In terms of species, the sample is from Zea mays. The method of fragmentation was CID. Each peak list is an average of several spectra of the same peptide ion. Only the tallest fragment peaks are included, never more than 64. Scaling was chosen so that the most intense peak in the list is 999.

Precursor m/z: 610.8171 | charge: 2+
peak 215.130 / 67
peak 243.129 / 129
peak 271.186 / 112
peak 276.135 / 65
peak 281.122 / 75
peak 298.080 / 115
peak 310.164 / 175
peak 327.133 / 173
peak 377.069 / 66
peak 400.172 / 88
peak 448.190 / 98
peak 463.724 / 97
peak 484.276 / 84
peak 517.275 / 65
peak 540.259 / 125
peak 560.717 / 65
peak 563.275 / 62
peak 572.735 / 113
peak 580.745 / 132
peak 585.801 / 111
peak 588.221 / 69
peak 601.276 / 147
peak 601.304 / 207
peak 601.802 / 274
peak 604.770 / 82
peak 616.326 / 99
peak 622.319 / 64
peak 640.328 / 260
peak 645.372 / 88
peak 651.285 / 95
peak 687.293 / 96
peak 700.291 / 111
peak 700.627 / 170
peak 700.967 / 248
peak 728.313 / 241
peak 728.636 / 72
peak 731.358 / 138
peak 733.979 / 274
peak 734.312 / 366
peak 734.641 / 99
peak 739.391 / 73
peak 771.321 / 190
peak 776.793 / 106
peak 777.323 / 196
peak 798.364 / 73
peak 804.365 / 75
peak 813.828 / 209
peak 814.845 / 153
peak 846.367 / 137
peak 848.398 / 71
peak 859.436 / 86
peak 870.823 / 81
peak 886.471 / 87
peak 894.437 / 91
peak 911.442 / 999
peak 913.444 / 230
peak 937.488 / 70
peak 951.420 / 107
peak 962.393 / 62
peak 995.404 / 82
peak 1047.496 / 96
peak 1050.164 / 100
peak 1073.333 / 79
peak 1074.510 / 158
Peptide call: IRPDGTVGDYK 99%
PTMs: none | Calculated monoisotopic mass: 1219.6197 Da | Share of listed intensity explained: 26% | Residues the ladder does not order: I1-R2, P3-T6, G8-D9
Annotation: 911.442 is b_9 | 601.802 is precursor-18^2 | 640.328 is b_6 | 310.164 is y_2 | 1074.510 is b_10 | 951.420 is y_9 | 894.437 is b_9-17 | 739.391 is b_7 | 622.319 is b_6-18 | 563.275 is y_5-18